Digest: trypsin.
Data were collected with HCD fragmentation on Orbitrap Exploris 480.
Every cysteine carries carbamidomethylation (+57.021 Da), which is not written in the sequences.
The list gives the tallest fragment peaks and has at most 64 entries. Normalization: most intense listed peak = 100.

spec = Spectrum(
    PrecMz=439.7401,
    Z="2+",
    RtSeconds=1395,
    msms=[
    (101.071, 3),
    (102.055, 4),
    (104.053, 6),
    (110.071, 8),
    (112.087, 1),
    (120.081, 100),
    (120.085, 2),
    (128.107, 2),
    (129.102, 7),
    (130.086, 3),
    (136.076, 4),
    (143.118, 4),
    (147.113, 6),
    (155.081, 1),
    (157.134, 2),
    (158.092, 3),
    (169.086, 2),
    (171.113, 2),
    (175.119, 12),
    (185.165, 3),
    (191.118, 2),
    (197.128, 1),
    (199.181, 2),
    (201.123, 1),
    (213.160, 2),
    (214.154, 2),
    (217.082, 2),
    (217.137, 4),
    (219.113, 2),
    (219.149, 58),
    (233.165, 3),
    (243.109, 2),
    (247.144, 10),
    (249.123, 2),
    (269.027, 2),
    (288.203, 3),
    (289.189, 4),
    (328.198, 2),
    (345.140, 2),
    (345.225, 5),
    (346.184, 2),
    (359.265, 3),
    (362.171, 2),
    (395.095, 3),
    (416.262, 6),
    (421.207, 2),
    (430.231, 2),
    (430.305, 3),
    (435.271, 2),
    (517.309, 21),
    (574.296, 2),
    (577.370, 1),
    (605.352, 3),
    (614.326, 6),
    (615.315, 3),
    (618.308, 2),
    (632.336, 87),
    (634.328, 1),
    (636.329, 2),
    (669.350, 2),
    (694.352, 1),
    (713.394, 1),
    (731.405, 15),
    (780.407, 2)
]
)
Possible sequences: {"FVDTAGIR": "99%"}
Modified residues: none
Chemical formula: C39H63N11O12
Precursor mass error: -0.1 ppm
Matched intensity: 75%
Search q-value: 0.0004
Observed mass: 877.466 Da
Order not shown by the fragments: none
Interpreted peaks:
y1+	175.119
y2+	288.203
y3+	345.225
y4+	416.262
y5+	517.309
y6+	632.336
y7+	731.405
b2+	247.144
b3+	362.171
y1-NH3+	158.092
y3-NH3+	328.198
y6-H2O+	614.326
y6-NH3+	615.315
y7-H2O+	713.394
a2+	219.149
int GI-CO	143.118
int GI	171.113
int DT	217.082
int DTAG	345.140
Imm-R-NH3	112.087
Imm-F	120.081